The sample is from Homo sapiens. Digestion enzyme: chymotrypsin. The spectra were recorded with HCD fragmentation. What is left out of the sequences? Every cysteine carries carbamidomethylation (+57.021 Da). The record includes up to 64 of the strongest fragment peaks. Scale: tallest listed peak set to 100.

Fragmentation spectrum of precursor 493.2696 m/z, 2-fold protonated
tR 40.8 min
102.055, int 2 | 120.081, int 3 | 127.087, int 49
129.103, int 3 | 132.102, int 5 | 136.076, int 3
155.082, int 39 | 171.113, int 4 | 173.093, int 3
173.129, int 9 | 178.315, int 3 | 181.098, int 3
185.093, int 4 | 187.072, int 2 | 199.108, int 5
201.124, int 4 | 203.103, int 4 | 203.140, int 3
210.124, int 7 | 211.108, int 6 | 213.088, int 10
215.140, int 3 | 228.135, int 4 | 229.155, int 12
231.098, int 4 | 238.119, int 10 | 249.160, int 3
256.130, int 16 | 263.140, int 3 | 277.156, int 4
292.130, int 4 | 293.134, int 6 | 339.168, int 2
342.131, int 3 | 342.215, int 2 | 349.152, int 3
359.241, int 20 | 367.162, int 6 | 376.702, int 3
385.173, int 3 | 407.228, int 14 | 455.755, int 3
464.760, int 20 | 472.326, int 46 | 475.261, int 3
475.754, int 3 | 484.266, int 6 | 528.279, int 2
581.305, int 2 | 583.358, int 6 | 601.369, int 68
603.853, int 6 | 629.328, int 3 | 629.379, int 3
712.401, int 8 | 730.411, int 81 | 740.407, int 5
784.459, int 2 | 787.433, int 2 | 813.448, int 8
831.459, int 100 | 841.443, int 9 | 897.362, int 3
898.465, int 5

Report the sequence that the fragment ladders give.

Given a precursor m/z of 493.2696 and a charge of 2+, the neutral mass equals 984.525 Da.

Stepping through the y ions from the C-terminus, beginning from water plus a proton (19.018):
y1 132.102: +113.084 = L/I
y2 203.140: +71.038 = A
y3 359.241: +156.101 = R
y4 472.326: +113.085 = L/I
y5 601.369: +129.043 = E
y6 730.411: +129.042 = E
y7 831.459: +101.048 = T
Delta (MH+ - last y): 154.07 = a gap that fits G + P (order open)

b ions, from the N-terminus, starting at a proton (1.007):
b2 155.082: +154.075 = a gap that fits G + P (order open)
b3 256.130: +101.048 = T
b4 385.173: +129.043 = E

Sequence with mass gaps: (154.075 Da)TEELRAL. L stands for leucine or isoleucine, which have the same mass.

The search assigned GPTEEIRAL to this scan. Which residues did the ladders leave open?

154.075: GP, 154.074 by calculation
Calculated mass 984.524 Da; observed 984.525 Da.

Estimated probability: 99%
Peak identities: imm(E) (102.055), a(2) (127.087), y(1) (132.102), b(2) (155.082), internal PT-CO (171.113), internal PT-H2O (181.098), internal PT (199.108), internal TE-CO (203.103), y(2) (203.140), internal TE-H2O (213.088), a(3) (228.135), internal TE (231.098), b(3)-H2O (238.119), b(3) (256.130), y(3)-NH3 (342.215), y(3) (359.241), b(4)-H2O (367.162), b(4) (385.173), y(7)-H2O++ (407.228), y(8)-H2O++ (455.755), y(8)++ (464.760), y(4) (472.326), precursor-H2O++ (484.266), internal EEIR (528.279), y(5)-H2O (583.358), y(5) (601.369), y(6)-H2O (712.401), y(6) (730.411), y(7)-H2O (813.448), y(7) (831.459)